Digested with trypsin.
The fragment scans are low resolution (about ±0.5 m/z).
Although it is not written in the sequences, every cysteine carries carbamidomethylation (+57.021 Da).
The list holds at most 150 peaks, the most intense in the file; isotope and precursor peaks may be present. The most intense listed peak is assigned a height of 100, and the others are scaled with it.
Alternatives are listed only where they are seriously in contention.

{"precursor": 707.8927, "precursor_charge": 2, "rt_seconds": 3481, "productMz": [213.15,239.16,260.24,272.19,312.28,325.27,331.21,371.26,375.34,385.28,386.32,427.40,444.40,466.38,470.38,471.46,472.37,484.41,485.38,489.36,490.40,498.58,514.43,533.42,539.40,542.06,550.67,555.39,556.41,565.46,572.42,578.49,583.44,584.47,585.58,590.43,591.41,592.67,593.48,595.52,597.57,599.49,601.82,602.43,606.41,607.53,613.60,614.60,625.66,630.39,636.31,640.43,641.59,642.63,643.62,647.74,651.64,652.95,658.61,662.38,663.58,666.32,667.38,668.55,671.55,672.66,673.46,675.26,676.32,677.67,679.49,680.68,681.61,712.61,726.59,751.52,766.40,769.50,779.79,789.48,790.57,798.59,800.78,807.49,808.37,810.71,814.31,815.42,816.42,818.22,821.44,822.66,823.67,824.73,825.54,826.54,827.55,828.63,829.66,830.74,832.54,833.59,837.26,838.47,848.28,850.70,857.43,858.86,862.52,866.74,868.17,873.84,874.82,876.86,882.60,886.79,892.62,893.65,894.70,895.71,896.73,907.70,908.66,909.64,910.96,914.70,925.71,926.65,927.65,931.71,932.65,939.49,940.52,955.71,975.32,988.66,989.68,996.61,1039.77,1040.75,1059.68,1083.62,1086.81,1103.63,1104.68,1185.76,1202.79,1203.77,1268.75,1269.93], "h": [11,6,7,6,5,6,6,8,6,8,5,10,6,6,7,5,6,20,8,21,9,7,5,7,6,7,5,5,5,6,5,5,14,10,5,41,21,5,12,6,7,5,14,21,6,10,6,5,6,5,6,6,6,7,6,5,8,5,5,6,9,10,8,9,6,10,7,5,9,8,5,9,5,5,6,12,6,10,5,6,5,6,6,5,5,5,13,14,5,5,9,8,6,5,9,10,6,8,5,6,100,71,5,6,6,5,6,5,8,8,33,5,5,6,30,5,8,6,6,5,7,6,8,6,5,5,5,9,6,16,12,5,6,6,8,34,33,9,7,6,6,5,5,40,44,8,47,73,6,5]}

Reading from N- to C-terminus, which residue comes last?
K, that is, lysine.

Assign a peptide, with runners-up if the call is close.
IVVDGVELTNDLK
Estimated confidence: confident, 99%
Other possibilities: none found

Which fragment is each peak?
y2 +LK at 260.24 | y3 +D at 375.34 | y4 +N at 489.36 | y5 +T at 590.43 | y7 +EL at 832.54 | y8 +V at 931.71 | y9 +G at 988.66 | y10 +D at 1103.63 | y11 +V at 1202.79 | y11^2 at 601.82 | b2 +IV at 213.15 | b3 +V at 312.28 | b4 +D at 427.40 | b5 +G at 484.41 | b6 +V at 583.44 | b8 +EL at 825.54 | b9 +T at 926.65 | b12 +NDL at 1268.75 | y4-NH3 at 472.37 | y5-H2O at 572.42 | y11-NH3 at 1185.76 | b6-H2O at 565.46 | b9-H2O at 908.66 | b5 isotope at 485.38 | y4 isotope at 490.40 | y5 isotope at 591.41 | b9 isotope at 927.65 | y8 isotope at 932.65 | b12 isotope at 1269.93

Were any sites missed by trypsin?
None present.